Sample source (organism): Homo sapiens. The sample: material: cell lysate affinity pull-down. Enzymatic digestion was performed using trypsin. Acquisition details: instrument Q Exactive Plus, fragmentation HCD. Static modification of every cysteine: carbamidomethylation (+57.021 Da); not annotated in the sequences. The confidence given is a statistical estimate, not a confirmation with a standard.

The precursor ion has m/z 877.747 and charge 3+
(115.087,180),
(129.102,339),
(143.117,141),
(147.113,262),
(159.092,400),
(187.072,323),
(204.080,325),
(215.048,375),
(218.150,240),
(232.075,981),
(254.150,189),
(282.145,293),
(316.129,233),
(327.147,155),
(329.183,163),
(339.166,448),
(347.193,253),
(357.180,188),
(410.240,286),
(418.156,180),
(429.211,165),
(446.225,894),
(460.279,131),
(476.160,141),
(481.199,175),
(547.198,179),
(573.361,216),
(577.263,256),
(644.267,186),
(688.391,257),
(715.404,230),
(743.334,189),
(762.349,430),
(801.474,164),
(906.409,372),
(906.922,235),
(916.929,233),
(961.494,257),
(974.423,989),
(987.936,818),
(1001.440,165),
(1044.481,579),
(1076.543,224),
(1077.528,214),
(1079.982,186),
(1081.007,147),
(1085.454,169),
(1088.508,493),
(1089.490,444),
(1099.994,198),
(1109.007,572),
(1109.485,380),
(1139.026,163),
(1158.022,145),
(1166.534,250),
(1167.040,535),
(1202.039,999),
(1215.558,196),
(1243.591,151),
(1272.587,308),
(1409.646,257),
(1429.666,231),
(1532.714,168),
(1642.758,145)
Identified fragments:
mz,ion
129.102,y(1)-H2O
147.113,y(1)
187.072,b(2)
218.150,y(2)
282.145,b(3)-H2O
329.183,y(3)-H2O
339.166,b(4)-H2O
347.193,y(3)
357.180,b(4)
460.279,y(4)
573.361,y(5)
688.391,y(6)
801.474,y(7)
916.929,y(15)^2
961.494,y(8)
1076.543,y(9)
1079.982,y(18)-NH3^2
1088.508,y(18)^2
1158.022,y(20)-NH3^2
1166.534,y(20)^2
1167.040,y(20)^2+i
1409.646,b(13)-H2O
1532.714,y(13)
Possible sequences:
#1 EGLGVN(deam)EVHYVDNQDCIDLIEAK, probability 0.90
Modified residues: deamidation on N6; Monoisotopic mass: 2630.2170 Da; Explained intensity: 30%; Source protein: Unconventional myosin-VI (MYO6, Q9UM54); Organism: Homo sapiens